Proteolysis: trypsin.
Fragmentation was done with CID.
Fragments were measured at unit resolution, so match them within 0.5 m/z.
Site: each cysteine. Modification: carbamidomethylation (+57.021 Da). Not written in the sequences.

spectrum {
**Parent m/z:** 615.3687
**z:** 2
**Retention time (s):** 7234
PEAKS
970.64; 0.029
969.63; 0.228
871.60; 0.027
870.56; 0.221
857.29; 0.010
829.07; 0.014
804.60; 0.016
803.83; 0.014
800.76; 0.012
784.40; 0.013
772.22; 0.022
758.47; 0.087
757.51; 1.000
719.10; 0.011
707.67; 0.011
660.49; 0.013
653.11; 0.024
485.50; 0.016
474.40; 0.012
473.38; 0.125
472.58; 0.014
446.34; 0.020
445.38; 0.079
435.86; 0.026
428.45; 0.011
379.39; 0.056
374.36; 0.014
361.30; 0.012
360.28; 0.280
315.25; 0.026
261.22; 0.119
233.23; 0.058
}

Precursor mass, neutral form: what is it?
1228.723 Da [(m/z − 1.00728) × 2].

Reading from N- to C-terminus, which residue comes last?
R, arginine.

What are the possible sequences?
IFVLPVDSALR - very strong, 99%

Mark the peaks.
233.23: a(2), 261.22: b(2), 360.28: b(3), 361.30: b(3) isotope, 379.39: y(7)^2, 435.86: y(8)^2, 445.38: a(4), 446.34: y(4), 473.38: b(4), 474.40: b(4) isotope, 757.51: y(7), 758.47: y(7) isotope, 870.56: y(8), 969.63: y(9), 970.64: y(9) isotope

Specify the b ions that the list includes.
b2, b3 and b4.